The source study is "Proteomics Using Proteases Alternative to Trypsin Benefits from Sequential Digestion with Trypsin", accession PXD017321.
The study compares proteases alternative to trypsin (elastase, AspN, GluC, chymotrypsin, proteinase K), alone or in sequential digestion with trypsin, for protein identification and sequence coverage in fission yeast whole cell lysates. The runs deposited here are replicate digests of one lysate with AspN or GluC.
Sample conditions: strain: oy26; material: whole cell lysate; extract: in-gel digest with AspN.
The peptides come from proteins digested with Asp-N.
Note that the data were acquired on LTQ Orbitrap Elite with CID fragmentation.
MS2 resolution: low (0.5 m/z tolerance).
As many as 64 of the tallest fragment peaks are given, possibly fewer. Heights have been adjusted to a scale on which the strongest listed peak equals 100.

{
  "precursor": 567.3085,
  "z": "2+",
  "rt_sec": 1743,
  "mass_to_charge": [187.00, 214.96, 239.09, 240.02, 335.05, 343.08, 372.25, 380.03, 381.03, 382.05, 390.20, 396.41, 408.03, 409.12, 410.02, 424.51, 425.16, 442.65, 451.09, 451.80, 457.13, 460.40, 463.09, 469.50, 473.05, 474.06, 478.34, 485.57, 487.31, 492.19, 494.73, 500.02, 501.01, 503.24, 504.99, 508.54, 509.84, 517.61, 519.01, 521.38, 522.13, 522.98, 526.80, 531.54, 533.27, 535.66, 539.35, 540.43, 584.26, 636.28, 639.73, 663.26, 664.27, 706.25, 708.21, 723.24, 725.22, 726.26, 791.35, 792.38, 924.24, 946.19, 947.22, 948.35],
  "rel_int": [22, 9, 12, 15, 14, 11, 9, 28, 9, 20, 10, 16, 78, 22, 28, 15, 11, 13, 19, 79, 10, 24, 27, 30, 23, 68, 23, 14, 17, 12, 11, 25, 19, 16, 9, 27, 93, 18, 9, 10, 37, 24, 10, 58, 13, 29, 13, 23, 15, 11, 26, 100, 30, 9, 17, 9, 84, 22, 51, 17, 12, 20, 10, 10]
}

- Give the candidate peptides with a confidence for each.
  DVQKLSKRC[+57.0215]
Confidence in the match: secure

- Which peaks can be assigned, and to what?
  187.00: a(2) | 214.96: b(2) | 335.05: y(2) | 343.08: b(3) | 396.41: y(6) 2+ | 460.40: y(7) 2+ | 463.09: y(3) | 509.84: y(8) 2+ | 584.26: b(5) | 663.26: y(5) | 664.27: y(5) iso1 | 791.35: y(6) | 792.38: y(6) iso1